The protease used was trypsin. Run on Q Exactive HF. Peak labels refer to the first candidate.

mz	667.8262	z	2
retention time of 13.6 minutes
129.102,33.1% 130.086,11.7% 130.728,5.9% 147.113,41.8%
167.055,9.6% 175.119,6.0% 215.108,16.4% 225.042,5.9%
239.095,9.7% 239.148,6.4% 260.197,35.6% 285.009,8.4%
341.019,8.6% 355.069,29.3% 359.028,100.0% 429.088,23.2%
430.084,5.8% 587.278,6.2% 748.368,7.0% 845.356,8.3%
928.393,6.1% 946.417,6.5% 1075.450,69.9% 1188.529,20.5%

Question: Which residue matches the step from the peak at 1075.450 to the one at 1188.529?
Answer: A residue mass of 113.084, that of leucine or isoleucine (L/I), matches the observed gap of 113.079.

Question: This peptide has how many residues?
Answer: It contains 11 residues.

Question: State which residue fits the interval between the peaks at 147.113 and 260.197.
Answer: Between the peaks lies a gap of 113.084, matching leucine or isoleucine (L/I), for which the residue mass is 113.084.

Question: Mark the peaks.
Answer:
  1075.45 b9
  147.11 y1
  260.20 y2
  129.10 y1-H2O
  1188.53 b10
  130.09 y1-NH3
  845.36 b7
  748.37 y6
  946.42 b8
  239.15 b2-NH3
  587.28 b5
  928.39 b8-H2O

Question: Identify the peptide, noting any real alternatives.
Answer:
- VRESDEETQ(+0.98)IK (prob. 99%)

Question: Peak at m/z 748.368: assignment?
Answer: The ion y6 accounts for m/z 748.368: the last 6 residues (EETQIK), charge 1+.

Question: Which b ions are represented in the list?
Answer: b5, b7, b8, b9 and b10.